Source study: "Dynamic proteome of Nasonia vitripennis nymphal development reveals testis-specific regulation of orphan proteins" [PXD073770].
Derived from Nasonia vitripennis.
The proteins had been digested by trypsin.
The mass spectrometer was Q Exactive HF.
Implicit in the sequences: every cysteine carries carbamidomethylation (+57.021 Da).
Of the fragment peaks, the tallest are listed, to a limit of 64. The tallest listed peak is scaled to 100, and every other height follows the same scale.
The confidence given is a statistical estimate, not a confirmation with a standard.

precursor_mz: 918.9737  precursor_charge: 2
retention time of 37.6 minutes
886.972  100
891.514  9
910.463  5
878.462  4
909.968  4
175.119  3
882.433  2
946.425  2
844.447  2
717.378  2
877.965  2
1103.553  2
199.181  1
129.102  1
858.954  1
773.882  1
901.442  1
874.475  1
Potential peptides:
#1 IISM(ox)QQGGDLGQVYRR 60%
Observed mass: 1835.933 Da
Annotated peaks:
175.12	y1
199.18	a2
874.48	y7-NH3
882.43	b9-CH4SO
886.97	precursor-CH4SO++
891.51	y7
909.97	precursor-H2O++
910.46	precursor-NH3++
946.43	b9
1103.55	y10-NH3